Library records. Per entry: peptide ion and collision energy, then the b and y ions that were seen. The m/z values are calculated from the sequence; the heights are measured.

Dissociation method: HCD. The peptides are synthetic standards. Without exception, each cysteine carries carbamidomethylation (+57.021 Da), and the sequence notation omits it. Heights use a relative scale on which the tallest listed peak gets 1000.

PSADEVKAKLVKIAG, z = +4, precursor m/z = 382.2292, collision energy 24
147.076 160 y2
185.092 140 b2
244.166 50 y5 2+
256.129 70 b3
260.160 60 y3
300.708 190 y6 2+
309.503 20 b9 3+
309.883 30 y9 3+
342.906 1000 y10 3+
347.198 170 b10 3+
364.755 30 y7 2+
371.156 450 b4
385.920 110 y11 3+
388.255 390 y4
399.703 30 b8 2+
400.274 150 y8 2+
422.919 110 b12 3+
424.262 70 y12 3+
447.942 290 y13 3+
460.613 190 b13 3+
463.751 330 b9 2+
464.321 450 y9 2+
476.952 940 y14 3+
484.292 200 b14 3+
487.324 380 y5
500.199 360 b5
513.855 130 y10 2+
520.293 30 b10 2+
569.827 20 b11 2+
578.377 90 y11 2+
599.267 30 b6
600.408 70 y6
633.874 50 b12 2+
635.890 480 y12 2+
671.409 80 y13 2+
728.503 20 y7
798.399 20 b8
799.540 20 y8

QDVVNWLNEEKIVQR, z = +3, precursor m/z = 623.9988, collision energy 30
175.119 380 y1
244.093 530 b2
303.178 520 y2
343.161 410 b3
402.246 880 y3
442.230 140 b4
508.280 200 y8 2+
515.330 940 y4
564.822 100 y9 2+
657.862 150 y10 2+
714.883 1000 y11 2+
764.418 250 y12 2+
813.952 50 y13 2+
855.436 50 b7
871.465 40 y14 2+
1015.553 420 y8
1428.759 40 y11

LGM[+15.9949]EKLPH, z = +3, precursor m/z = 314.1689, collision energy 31
156.077 1000 y1
253.130 840 y2
312.179 50 y5 2+
344.689 50 b6 2+
366.214 120 y3
385.697 70 y6 2+
414.208 240 y7 2+
494.309 100 y4
575.286 90 b5
623.351 150 y5

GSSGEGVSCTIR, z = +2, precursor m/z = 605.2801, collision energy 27
145.061 80 b2
175.119 80 y1
232.093 20 b3
288.203 40 y2
289.114 30 b4
389.251 50 y3
418.157 90 b5
461.227 30 y8 2+
475.178 30 b6
489.737 70 y9 2+
533.253 120 y10 2+
549.281 140 y4
574.247 60 b7
576.769 20 y11 2+
636.313 1000 y5
735.382 180 y6
792.403 910 y7
921.446 190 y8
978.467 210 y9
1065.499 90 y10

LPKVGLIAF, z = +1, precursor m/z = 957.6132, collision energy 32
166.086 20 y1
211.144 130 b2
339.239 280 b3
438.307 410 b4
495.329 350 b5
608.413 1000 b6
721.497 800 b7
747.476 120 y7
792.534 400 b8
844.529 160 y8

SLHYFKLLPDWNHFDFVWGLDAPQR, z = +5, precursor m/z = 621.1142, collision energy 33
175.119 190 y1
200.619 270 y3 2+
201.123 120 b2
236.137 30 y4 2+
303.178 120 y2
338.182 300 b3
400.230 880 y3
445.250 60 b7 2+
471.267 780 y4
501.246 150 b4
501.792 80 b8 2+
551.284 30 b13 3+
586.294 1000 y5
607.832 30 b10 2+
638.649 290 b15 3+
648.314 80 b5
687.672 70 b16 3+
699.378 90 y6
756.400 290 y7
776.409 50 b6
801.729 90 b19 3+
826.423 60 b13 2+
889.493 80 b7
901.445 30 b22 3+
942.479 60 y8
957.470 190 b15 2+
1002.577 180 b8
1031.005 160 b16 2+
1080.539 90 b17 2+

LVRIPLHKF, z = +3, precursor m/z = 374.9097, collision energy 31
166.086 120 y1
185.134 220 b3 2+
213.160 110 b2
216.124 110 y3 2+
241.676 150 b4 2+
290.202 400 b5 2+
294.181 930 y2
321.192 150 y5 2+
369.261 990 b3
415.274 50 b7 2+
431.240 750 y3
455.785 240 y7 2+
479.321 90 b8 2+
482.345 1000 b4
505.319 880 y8 2+
544.324 160 y4
579.398 460 b5
641.377 200 y5
692.482 250 b6
829.541 40 b7

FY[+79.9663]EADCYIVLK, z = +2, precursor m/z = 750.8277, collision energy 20
147.113 360 y1
260.197 490 y2
359.265 420 y3
391.105 810 b2
520.148 560 b3
591.185 210 b4
677.293 170 y10 2+
706.212 150 b5
795.443 410 y6
910.470 470 y7
981.507 560 y8
1110.550 1000 y9
1142.390 200 b8
1241.458 170 b9
1354.542 130 b10

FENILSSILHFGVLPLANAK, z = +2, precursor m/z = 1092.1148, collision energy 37
147.113 210 y1
218.150 220 y2
277.118 740 b2
332.193 360 y3
391.161 1000 b3
403.230 200 y4
504.245 270 b4
516.314 130 y5
613.367 710 y6
617.329 100 b5
726.451 170 y7
825.519 80 y8
882.541 130 y9
1029.609 220 y10
1154.620 110 b10
1166.668 160 y11
1301.689 90 b11
1358.710 120 b12
1457.779 90 b13

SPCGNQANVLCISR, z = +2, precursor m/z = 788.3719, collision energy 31
175.119 260 y1
262.151 416 y2
345.123 260 b3
375.235 260 y3
516.187 221 b5
535.266 753 y4
648.350 883 y5
744.856 545 y13 2+
747.418 338 y6
861.461 805 y7
932.498 1000 y8
1060.557 753 y9
1174.600 377 y10
1231.621 844 y11
1391.652 714 y12

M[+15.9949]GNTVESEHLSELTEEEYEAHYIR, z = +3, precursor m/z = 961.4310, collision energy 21
175.119 286 y1
205.064 286 b2
319.107 143 b3
420.155 286 b4
451.266 286 y3
501.203 286 b9 2+
519.223 286 b5
588.325 286 y4
659.362 286 y5
788.405 143 y6
941.447 143 y15 2+
951.468 286 y7
966.412 428 b17 2+
1009.976 286 y16 2+
1080.511 286 y8
1112.465 143 b19 2+
1118.014 428 y18 2+
1182.535 1000 y19 2+
1216.513 143 b21 2+
1232.069 428 y20 2+
1282.593 286 y21 2+
1339.615 143 y22 2+

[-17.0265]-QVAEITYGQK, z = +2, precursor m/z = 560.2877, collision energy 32
147.113 360 y1
211.108 50 b2
275.171 60 y2
282.145 360 b3
332.193 310 y3
355.198 50 y6 2+
411.187 340 b4
495.256 350 y4
524.271 20 b5
596.304 1000 y5
625.319 30 b6
709.388 790 y6
838.430 190 y7
909.468 80 y8

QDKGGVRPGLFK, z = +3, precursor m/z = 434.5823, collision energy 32
147.113 1000 y1
244.093 58 b2
281.173 58 y5 2+
294.181 348 y2
359.224 29 y6 2+
407.265 29 y3
408.758 14 y7 2+
437.269 101 y8 2+
448.241 29 b9 2+
464.287 29 y4
465.780 609 y9 2+
504.783 72 b10 2+
529.827 246 y10 2+
561.340 174 y5
578.317 188 b11 2+
587.341 101 y11 2+
717.441 29 y6
873.531 14 y8
930.552 159 y9
1008.559 14 b10